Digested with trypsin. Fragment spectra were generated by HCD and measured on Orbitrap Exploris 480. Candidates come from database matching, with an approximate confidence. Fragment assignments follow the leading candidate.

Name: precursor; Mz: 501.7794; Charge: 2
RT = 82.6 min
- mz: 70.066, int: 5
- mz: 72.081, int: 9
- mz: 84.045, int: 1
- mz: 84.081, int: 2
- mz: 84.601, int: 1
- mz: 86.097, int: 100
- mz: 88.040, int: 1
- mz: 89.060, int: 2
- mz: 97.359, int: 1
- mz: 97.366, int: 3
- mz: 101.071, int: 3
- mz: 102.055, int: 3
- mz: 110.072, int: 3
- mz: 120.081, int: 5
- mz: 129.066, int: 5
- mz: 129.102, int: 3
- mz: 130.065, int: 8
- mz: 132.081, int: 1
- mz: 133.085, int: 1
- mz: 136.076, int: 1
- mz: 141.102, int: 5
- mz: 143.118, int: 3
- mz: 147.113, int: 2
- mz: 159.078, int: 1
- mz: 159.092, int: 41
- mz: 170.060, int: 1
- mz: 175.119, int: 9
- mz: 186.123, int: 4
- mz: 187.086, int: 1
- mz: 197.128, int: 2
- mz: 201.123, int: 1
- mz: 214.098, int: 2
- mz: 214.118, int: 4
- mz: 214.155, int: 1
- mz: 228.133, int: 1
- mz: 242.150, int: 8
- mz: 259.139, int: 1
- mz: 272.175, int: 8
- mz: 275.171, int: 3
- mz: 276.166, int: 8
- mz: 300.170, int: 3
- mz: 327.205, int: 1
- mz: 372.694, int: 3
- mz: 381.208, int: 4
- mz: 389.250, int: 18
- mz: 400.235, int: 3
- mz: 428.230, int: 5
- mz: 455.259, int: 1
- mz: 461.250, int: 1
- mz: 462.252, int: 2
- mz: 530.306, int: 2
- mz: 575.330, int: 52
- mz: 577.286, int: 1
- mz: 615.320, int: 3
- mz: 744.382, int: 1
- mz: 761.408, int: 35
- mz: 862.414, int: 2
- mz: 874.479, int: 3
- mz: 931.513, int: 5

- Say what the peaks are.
  175.119: y1
276.166: y2
389.250: y3
575.330: y4
761.408: y5
381.208: y5²⁺
931.513: y7
129.066: b2
242.150: b3
428.230: b4
259.139: y2-NH3
744.382: y5-NH3
372.694: y5-NH3²⁺
101.071: a2
214.155: a3
400.235: a4
272.175: int. LW-CO
300.170: int. LW
86.097: immonium L/I
159.092: immonium W

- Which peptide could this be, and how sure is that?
  AGLWWLTR (secure, 99%)
Likely interfering peptide: NVIQAIGDIDWGAK (3+, m/z 500.60): y1 147.113, b2 214.118, y3 275.171, b3 327.205, b4 455.259, y4 461.250